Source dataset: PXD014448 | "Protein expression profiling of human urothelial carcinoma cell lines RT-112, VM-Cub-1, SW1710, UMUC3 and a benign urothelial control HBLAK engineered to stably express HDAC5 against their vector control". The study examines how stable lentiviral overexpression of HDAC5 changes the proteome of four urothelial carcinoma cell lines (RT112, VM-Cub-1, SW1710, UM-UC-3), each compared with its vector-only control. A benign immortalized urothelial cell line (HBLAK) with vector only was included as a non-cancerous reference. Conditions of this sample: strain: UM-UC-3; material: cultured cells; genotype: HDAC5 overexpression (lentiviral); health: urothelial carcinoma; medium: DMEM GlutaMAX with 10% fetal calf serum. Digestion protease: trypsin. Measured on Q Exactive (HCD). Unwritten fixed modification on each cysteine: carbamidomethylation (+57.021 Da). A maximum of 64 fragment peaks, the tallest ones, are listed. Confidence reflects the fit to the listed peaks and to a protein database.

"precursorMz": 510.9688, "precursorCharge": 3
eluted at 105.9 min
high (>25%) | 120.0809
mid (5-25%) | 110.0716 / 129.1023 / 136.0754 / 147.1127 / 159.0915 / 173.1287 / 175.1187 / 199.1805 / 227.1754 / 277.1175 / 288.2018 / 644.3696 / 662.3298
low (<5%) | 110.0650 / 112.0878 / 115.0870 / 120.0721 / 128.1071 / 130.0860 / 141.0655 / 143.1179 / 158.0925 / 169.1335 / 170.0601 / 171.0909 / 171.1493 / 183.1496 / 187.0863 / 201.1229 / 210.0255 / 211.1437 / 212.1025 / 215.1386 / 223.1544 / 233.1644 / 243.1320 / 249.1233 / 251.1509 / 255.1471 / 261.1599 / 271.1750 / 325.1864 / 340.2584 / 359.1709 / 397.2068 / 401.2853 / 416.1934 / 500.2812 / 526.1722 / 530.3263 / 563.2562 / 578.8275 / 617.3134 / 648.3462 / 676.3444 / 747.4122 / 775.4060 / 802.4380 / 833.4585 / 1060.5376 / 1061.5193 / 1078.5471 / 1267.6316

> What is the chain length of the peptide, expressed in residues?
Residues: 13.

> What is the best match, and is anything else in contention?
  ILLIFEGTNEILR, firm

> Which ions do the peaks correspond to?
175.1187 y1
288.2018 y2
401.2853 y3
530.3263 y4
644.3696 y5
802.4380 y7
1078.5471 y9
227.1754 b2
340.2584 b3
158.0925 y1-NH3
271.1750 y2-NH3
1060.5376 y9-H2O
1061.5193 y9-NH3
199.1805 a2
215.1386 internal EI-CO
233.1644 internal IF-CO
243.1320 internal EI
249.1233 internal FE-CO
261.1599 internal IF
277.1175 internal FE
112.0878 immonium R-NH3
120.0809 immonium F

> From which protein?
Complex I assembly factor ACAD9, mitochondrial (ACAD9, Q9H845), residues 421 to 433.

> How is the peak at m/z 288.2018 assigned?
The peak at m/z 288.2018 is the ion y2, which here means the last 2 residues (LR), charge 1+.